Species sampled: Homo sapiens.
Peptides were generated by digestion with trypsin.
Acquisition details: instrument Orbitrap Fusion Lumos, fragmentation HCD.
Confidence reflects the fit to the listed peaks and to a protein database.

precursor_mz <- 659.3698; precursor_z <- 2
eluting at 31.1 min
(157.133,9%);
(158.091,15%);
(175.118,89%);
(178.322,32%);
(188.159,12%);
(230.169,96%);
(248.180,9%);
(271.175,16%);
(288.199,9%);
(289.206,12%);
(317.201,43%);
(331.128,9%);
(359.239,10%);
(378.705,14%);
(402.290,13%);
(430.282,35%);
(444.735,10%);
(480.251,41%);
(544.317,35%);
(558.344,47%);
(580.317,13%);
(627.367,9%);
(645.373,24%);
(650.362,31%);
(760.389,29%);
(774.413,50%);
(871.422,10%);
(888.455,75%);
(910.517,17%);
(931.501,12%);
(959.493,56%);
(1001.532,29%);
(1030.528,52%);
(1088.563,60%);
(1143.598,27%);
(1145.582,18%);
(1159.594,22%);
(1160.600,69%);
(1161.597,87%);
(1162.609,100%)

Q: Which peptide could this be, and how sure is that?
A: (+229.16)-SLQSENAALR (0.99)

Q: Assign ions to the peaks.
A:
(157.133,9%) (unassigned);
(158.091,15%) (y1-NH3);
(175.118,89%) (y1);
(178.322,32%) (unassigned);
(188.159,12%) (unassigned);
(230.169,96%) (cleaved tag);
(248.180,9%) (unassigned);
(271.175,16%) (y2-NH3);
(288.199,9%) (y2);
(289.206,12%) (a1);
(317.201,43%) (b1);
(331.128,9%) (unassigned);
(359.239,10%) (y3);
(378.705,14%) (unassigned);
(402.290,13%) (a2);
(430.282,35%) (b2);
(444.735,10%) (unassigned);
(480.251,41%) (unassigned);
(544.317,35%) (y5);
(558.344,47%) (b3);
(580.317,13%) (unassigned);
(627.367,9%) (b4-H2O);
(645.373,24%) (b4);
(650.362,31%) (precursor-H2O²⁺);
(760.389,29%) (y7);
(774.413,50%) (b5);
(871.422,10%) (b6-NH3);
(888.455,75%) (b6);
(910.517,17%) (unassigned);
(931.501,12%) (a7);
(959.493,56%) (b7);
(1001.532,29%) (y9);
(1030.528,52%) (b8);
(1088.563,60%) (unassigned);
(1143.598,27%) (unassigned);
(1145.582,18%) (unassigned);
(1159.594,22%) (unassigned);
(1160.600,69%) (unassigned);
(1161.597,87%) (unassigned);
(1162.609,100%) (unassigned)

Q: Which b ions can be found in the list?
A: b1, b2, b3, b4, b5, b6, b7 and b8.

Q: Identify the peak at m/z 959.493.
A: The identity of the m/z 959.493 peak is b7: the first 7 residues (SLQSENA), charge 1+.